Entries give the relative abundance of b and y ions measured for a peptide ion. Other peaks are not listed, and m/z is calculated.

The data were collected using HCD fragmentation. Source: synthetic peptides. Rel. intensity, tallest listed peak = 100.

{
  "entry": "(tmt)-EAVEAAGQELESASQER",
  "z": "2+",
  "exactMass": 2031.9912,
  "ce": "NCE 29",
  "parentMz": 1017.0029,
  "mz": [175.1190,359.2128,430.2499,519.2521,529.3184,590.2892,658.3609,677.3213,729.3980,800.4351,806.3639,857.4566,919.4479,985.5152,1048.4906,1114.5577,1176.5491,1227.6418,1233.5706,1304.6077,1356.6844,1375.6448,1443.7164,1504.6874,1514.7535,1603.7559,1674.7930,1858.8868],
  "intensity": [47.00,58.01,52.98,20.00,91.02,12.00,100.00,71.00,79.00,77.00,21.00,22.00,38.99,35.01,31.01,43.99,21.00,20.00,85.99,75.00,52.98,87.99,12.00,85.99,24.00,35.01,36.01,26.00],
  "annotation": ["y1","b1","b2","y4","b3","y5","b4","y6","b5","b6","y7","b7","y8","b8","y9","b9","y10","b10","y11","y12","b11","y13","b12","y14","b13","y15","y16","b16"]
}

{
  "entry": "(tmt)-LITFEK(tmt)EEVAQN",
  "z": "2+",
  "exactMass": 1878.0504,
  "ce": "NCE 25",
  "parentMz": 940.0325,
  "mz": [261.1194,332.1565,343.2543,456.3383,557.3860,595.8811,660.4024,704.4544,724.9237,774.4579,809.9764,833.4970,874.0057,1046.5680,1423.7267],
  "intensity": [10.00,8.00,30.00,23.00,6.00,5.00,10.00,5.00,37.99,71.00,48.00,13.00,100.00,8.00,6.00],
  "annotation": ["y2","y3","b1","b2","b3","b6++","b7++","b4","b8++","b9++","b10++","b5","b11++","y7","y10"]
}

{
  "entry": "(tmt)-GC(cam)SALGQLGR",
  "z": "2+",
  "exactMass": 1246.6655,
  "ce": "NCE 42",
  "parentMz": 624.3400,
  "mz": [175.1190,232.1404,287.1917,345.2245,447.2223,473.2831,530.3045,534.2543,605.2914,643.3886,714.4257,718.3755,775.3970,801.4577,903.4556,961.4884,1016.5396],
  "intensity": [50.98,12.00,14.00,9.00,16.00,4.00,17.00,35.01,100.00,12.00,12.00,41.99,42.99,15.00,41.99,10.00,3.00],
  "annotation": ["y1","y2","b1","y3","b2","y4","y5","b3","b4","y6","y7","b5","b6","y8","b7","y9","b8"]
}

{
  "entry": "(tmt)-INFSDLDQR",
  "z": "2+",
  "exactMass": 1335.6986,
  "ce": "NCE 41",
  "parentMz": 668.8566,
  "mz": [175.1190,303.1775,343.2543,418.2045,457.2972,531.2885,604.3656,646.3155,691.3976,733.3475,806.4246,880.4159,919.5087,994.4589,1034.5356],
  "intensity": [22.00,100.00,15.00,1.00,17.00,11.00,6.00,1.00,3.00,2.00,25.00,1.00,1.00,3.00,7.00],
  "annotation": ["y1","y2","b1","y3","b2","y4","b3","y5","b4","y6","b5","y7","b6","y8","b7"]
}

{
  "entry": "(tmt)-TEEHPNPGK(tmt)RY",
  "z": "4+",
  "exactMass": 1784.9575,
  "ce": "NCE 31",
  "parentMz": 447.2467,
  "mz": [331.2179,354.2082,363.6846,376.7345,399.8945,425.2608,442.9087,460.2605,469.2325,482.2823,530.8087,589.3031,599.3381,726.3620,728.3807,849.5144],
  "intensity": [2.00,10.00,11.00,1.00,2.00,42.99,1.00,17.00,5.00,20.00,100.00,56.98,2.00,20.00,2.00,3.00],
  "annotation": ["b1","y7+++","b4++","y4++","y8+++","y5++","y9+++","b2","b6++","y6++","y7++","b3","y8++","b4","y10++","y5"]
}

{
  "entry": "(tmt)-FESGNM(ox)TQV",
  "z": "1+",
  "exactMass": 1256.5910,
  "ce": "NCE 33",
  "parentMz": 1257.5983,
  "mz": [246.1448,347.1925,377.2386,494.2279,506.2812,593.3132,650.3347,764.3776,881.3669,911.4130,1012.4607,1140.5193],
  "intensity": [3.00,3.00,50.98,2.00,96.00,56.01,37.01,100.00,3.00,22.00,15.00,14.00],
  "annotation": ["y2","y3","b1","y4","b2","b3","b4","b5","y8","b6","b7","b8"]
}

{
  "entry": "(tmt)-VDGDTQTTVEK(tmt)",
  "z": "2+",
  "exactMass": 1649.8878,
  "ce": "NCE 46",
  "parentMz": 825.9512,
  "mz": [329.2386,376.2757,444.2656,501.2870,505.3183,604.3867,616.3140,705.4344,717.3616,806.4821,845.4202,946.4679,1035.5884],
  "intensity": [47.00,52.00,83.98,16.00,27.00,16.00,100.00,11.00,18.99,8.00,17.00,7.00,5.00],
  "annotation": ["b1","y1","b2","b3","y2","y3","b4","y4","b5","y5","b6","b7","y7"]
}